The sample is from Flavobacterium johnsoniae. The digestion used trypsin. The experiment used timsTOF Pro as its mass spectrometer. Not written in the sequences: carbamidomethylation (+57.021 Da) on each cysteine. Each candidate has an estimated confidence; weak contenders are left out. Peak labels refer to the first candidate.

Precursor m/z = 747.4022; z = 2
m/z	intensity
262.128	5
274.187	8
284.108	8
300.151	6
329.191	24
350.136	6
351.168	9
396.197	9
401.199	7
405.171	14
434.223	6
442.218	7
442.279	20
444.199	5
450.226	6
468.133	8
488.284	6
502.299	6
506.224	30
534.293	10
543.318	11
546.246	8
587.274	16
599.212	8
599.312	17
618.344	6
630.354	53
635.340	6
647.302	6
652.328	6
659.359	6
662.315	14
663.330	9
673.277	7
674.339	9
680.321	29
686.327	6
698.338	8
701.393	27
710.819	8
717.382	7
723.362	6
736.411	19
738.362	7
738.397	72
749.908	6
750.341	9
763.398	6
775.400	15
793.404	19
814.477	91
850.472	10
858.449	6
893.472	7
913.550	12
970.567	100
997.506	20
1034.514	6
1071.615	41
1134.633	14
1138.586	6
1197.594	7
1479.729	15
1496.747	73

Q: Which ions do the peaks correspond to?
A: y3 +PGR 329.191 | y4 +L 442.279 | y5 +T 543.318 | y6 +S 630.354 | y7 +A 701.393 | y8 +L 814.477 | y9 +V 913.550 | y10 +G 970.567 | y11 +T 1071.615 | b7 680.321 | b8 +L 793.404 | y13-H2O++ 659.359 | b4-H2O 405.171 | b5-H2O 506.224 | b7-H2O 662.315 | b8-H2O 775.400 | b11-H2O 1034.514 | a7 652.328 | prec-H2O++ 738.397

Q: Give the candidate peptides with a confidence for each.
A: TGTYTGVLASTLPGR
Match probability: 99%